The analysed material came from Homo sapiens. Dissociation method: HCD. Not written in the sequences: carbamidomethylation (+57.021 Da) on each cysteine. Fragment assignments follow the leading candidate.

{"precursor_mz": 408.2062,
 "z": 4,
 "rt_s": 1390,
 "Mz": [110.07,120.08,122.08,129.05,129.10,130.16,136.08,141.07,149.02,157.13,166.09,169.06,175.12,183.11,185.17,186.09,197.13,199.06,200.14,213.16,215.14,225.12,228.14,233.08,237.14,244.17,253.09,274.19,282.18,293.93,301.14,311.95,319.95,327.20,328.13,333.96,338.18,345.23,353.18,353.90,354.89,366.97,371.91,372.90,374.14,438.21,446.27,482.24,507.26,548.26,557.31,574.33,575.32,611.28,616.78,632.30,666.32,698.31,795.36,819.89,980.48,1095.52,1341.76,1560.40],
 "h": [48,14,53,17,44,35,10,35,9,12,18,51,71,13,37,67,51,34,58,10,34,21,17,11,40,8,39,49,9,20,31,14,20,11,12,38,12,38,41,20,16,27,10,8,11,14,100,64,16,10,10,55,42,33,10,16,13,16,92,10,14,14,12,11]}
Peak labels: 175.12 -> y(1) +R, 338.18 -> y(2) +Y, 482.24 -> y(4) +GS, 611.28 -> y(5) +E, 698.31 -> y(6) +S, 795.36 -> y(7) +P, 980.48 -> y(9) +GK, 1095.52 -> y(10) +D, 548.26 -> y(10)^2, 616.78 -> y(11)^2 +H, 666.32 -> y(12)^2 +V, 186.09 -> b(2) +AN, 169.06 -> b(2)-NH3, 327.20 -> internal NIV, 438.21 -> internal HDGK, 110.07 -> immonium H, 136.08 -> immonium Y
Proposed sequence: ANIVHDGKPSEGSYR
Certainty: 0.99
Modifications: none
Error: +3.1 ppm
Explained intensity: 31%
Organism: Homo sapiens
Precursor neutral mass: 1628.796 Da